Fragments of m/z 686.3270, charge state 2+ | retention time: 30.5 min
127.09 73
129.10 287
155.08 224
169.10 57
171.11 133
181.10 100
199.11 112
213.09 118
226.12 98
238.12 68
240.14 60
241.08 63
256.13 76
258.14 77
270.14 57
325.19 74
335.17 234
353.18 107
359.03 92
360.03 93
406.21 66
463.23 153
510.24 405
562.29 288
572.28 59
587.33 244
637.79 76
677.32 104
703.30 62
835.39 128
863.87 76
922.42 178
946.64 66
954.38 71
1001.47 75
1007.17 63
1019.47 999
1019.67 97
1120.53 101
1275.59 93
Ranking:
  PGPTPSGTN(deam)VGSSGR (99%)
PTMs: deamidation on N9 | Monoisotopic mass: 1370.6426 Da | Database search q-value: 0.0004 | Taxon: Homo sapiens
Matched peaks: a2 127.09, b2 155.08, internal PT-CO 171.11, internal PT-H2O 181.10, internal PT 199.11, internal GPT-H2O 238.12, internal GPT 256.13, a4 325.19, b4-H2O 335.17, b4 353.18, y4 406.21, y5 463.23, y11++ 510.24, y6 562.29, y7 677.32, y9 835.39, y10 922.42, y11-H2O 1001.47, y11 1019.47, y12 1120.53

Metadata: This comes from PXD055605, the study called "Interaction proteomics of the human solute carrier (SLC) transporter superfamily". The sample comes from Homo sapiens. Recorded for this sample: strain: HEK 293 Jump In T-REx; material: cells; genotype: overexpression of strep-HA-tagged SLC15A3; treatment: doxycycline induction; dose: 1 µg/mL doxycycline; time: 24 h induction; medium: high-glucose DMEM with 10% FBS; extract: StrepTactin affinity purification. The digest was prepared with trypsin. Acquisition: HCD on Q Exactive.